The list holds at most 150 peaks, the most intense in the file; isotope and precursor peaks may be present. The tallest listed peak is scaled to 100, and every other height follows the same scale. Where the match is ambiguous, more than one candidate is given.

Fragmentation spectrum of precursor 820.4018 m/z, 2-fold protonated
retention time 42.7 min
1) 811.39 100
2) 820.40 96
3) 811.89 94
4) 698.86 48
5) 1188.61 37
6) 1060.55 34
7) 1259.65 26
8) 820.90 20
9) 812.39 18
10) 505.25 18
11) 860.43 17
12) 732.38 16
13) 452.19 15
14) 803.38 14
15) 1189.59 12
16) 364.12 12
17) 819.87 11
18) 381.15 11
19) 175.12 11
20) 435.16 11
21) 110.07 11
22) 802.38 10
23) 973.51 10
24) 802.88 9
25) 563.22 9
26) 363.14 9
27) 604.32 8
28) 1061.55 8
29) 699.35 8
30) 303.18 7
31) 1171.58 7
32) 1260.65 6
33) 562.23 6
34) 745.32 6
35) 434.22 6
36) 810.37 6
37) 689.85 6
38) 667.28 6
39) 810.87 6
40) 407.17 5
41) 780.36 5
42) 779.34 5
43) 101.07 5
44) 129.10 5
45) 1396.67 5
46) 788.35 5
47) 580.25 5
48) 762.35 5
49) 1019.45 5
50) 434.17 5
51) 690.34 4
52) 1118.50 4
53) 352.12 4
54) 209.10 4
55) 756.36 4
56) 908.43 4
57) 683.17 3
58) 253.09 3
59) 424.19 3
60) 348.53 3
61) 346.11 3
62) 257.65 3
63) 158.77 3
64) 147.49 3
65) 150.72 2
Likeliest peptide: QDHAQSLQQVAMQR
ID confidence: very strong
Competing matches: -
Mass error: -0.4 ppm
Matched intensity: 85%
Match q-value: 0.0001
Measured neutral mass: 1638.789 Da
Ions assigned: y1 at 175.12, y2 at 303.18, y3 at 434.22, y4 at 505.25, y5 at 604.32, y6 at 732.38, y7 at 860.43, y8 at 973.51, y9 at 1060.55, y10 at 1188.61, y11 at 1259.65, y12++ at 698.86, b3 at 381.15, b4 at 452.19, b5 at 580.25, b6 at 667.28, b7 at 780.36, b8 at 908.43, y10-NH3 at 1171.58, y12-H2O++ at 689.85, y12-NH3++ at 690.34, b3-H2O at 363.14, b3-NH3 at 364.12, b4-H2O at 434.17, b4-NH3 at 435.16, b5-H2O at 562.23, b5-NH3 at 563.22, b7-H2O at 762.35, b9-NH3 at 1019.45, b10-NH3 at 1118.50, a1 at 101.07, a4 at 424.19, parent-H2O++ at 811.39, parent++ at 820.40, internal HA at 209.10, internal DH at 253.09, imm H at 110.07, y12++ isotope at 699.35, parent-H2O++ isotope at 811.89, parent-H2O++ 2nd isotope at 812.39, parent++ isotope at 820.90, y9 isotope at 1061.55, y11 isotope at 1260.65

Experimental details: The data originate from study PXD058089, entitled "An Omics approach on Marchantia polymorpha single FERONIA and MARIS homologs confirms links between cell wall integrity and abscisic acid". In terms of species, the sample is from Marchantia polymorpha. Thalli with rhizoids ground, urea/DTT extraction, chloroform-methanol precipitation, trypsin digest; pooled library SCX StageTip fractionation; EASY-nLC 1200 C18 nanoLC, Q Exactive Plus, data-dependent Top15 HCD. Sample conditions: run type: fraction series; material: thallus with rhizoids; pooled conditions: Tak-1, Tak-2, Mpfer-1, Mpmri-1; extract: strong cation exchange fractionation; fraction: SCX fraction 7. Digestion was done with trypsin. Note that the data were acquired on Q Exactive Plus with HCD fragmentation.